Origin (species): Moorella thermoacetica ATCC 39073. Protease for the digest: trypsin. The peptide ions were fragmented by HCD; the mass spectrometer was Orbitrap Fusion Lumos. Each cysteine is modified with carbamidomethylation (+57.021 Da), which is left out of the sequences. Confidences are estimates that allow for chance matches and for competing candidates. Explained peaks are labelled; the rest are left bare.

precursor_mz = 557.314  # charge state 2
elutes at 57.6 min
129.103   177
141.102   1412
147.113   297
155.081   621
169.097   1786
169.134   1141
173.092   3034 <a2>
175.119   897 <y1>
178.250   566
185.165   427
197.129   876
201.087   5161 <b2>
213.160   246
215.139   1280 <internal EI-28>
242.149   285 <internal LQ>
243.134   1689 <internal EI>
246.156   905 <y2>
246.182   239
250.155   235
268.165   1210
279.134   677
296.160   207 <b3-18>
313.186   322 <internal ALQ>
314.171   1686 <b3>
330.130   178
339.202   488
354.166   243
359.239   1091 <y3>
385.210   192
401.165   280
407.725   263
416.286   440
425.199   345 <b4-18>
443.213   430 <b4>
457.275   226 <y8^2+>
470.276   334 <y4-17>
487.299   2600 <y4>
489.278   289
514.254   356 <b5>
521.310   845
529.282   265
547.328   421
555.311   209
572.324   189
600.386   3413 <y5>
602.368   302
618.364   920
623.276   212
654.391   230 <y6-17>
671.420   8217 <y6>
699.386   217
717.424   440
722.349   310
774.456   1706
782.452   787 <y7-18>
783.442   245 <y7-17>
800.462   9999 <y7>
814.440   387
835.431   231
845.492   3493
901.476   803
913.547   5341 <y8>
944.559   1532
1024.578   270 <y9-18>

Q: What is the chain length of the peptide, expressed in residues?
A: Residue count: 10.

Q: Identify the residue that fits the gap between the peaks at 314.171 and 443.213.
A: Between the peaks lies a gap of 129.042, matching glutamate (E), for which the residue mass is 129.043.

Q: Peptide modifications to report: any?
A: No, none to report.

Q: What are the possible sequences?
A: AEIEALQLAR [0.90]
Further peaks fit a co-eluting peptide: APVAGVAMGLVK, charge 2, m/z 556.83; its peaks: y1 147.11, b2 169.10, y2 246.18, b3 268.17, b4 339.20, y4 416.29, y5 547.33, y6 618.36, y8 774.46, y9 845.49, y10 944.56